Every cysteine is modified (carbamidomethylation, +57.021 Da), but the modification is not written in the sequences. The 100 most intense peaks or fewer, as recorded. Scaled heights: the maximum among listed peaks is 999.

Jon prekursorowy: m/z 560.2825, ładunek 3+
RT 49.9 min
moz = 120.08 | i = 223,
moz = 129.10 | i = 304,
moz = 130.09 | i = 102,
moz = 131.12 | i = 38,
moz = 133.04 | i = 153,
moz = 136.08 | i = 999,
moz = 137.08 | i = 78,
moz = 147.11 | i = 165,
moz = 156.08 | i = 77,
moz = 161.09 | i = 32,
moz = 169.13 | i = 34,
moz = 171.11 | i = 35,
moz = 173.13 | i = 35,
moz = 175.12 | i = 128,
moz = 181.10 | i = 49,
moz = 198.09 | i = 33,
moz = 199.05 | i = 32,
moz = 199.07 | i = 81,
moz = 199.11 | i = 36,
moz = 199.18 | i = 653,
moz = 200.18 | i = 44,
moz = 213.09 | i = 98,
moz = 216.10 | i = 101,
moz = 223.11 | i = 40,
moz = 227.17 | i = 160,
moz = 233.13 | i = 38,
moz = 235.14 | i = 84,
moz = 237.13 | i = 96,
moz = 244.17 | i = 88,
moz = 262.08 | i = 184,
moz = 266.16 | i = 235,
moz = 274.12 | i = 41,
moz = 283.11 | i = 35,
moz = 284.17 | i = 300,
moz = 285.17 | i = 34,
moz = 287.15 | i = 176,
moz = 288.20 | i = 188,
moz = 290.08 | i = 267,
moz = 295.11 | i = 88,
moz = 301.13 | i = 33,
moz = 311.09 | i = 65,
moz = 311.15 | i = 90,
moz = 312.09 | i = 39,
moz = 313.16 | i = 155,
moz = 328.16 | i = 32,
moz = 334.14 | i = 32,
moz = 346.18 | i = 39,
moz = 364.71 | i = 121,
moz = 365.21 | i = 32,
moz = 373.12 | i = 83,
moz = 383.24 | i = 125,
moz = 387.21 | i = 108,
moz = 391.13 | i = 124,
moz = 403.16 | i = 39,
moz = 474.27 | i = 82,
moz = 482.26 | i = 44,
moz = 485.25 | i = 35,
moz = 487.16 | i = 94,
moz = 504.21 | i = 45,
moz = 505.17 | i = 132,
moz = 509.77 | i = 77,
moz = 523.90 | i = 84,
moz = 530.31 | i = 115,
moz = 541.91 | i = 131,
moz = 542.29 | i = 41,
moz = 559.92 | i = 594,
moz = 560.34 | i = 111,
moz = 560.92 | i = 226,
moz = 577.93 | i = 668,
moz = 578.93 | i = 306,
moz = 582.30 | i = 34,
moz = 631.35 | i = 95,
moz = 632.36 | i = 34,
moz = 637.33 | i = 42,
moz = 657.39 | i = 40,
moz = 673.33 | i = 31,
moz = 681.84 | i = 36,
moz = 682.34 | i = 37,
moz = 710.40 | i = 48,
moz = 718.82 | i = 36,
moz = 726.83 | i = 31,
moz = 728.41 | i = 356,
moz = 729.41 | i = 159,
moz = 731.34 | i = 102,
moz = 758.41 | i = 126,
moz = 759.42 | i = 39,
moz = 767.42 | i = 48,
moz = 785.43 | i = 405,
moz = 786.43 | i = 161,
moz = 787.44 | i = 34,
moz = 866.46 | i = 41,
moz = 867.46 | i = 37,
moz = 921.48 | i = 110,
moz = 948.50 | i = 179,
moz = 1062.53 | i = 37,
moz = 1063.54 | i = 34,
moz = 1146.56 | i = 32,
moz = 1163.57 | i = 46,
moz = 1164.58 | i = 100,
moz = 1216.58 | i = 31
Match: LLCETNYGPTFVHK
Conf.: confident
Theoretical neutral mass: 1677.8185 Da
Precursor mass error: +4.3 ppm
Explained intensity: 60%
Bonds covered: 12 of 13
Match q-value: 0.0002
Species: Saccharomyces cerevisiae
Order not shown by the fragments: none
Fragment assignments:
mz,ion
120.08,imm. F
129.10,y1-H2O
130.09,y1-NH3
133.04,imm. C(cam)
136.08,imm. Y
137.08,imm. Y M+1
147.11,y1
171.11,int(PT-CO)
181.10,int(PT-H2O)
198.09,int(TN-H2O)
199.11,int(PT)
199.18,a2
200.18,a2 M+1
216.10,int(TN)
227.17,b2
237.13,int(VH)
262.08,int(CE-CO)
266.16,y2-H2O
274.12,int(LC)
284.17,y2
285.17,y2 M+1
290.08,int(CE)
328.16,int(PTF-H2O)
346.18,int(PTF)
364.71,y6 2+
365.21,y6 2+ M+1
373.12,int(CET-H2O)
383.24,y3
387.21,b3
391.13,int(CET)
403.16,int(LCE)
485.25,int(TFVH)
504.21,int(LCET)
505.17,int(CETN)
530.31,y4
582.30,int(PTFVH)
631.35,y5
632.36,y5 M+1
710.40,y6-H2O
726.83,y12 2+
728.41,y6
729.41,y6 M+1
731.34,b6
767.42,y7-H2O
785.43,y7
786.43,y7 M+1
787.44,y7 M+2
948.50,y8
1062.53,y9
1063.54,y9 M+1
1146.56,y10-NH3
1163.57,y10

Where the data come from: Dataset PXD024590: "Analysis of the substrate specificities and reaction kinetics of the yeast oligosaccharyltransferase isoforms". The analysed material came from Saccharomyces cerevisiae. Immunopurified OST complexes (Ost4-1D4 tag) digested by FASP with trypsin; for site occupancy, peptides deglycosylated with EndoH; C18 ZipTip desalting; nanoLC C18 on Q Exactive, HCD data-dependent MS/MS (400–2000 m/z for occupancy, 800–2000 m/z for glycoprofiling). Experimental condition: strain: BY4742 derivative; material: purified oligosaccharyltransferase complex; genotype: OST3 complex only (ost6 deletion, OST3 overexpression, OST4-1D4 tag); extract: tryptic peptides, EndoH deglycosylated. Digestion was done with trypsin. These are HCD spectra acquired on Q Exactive.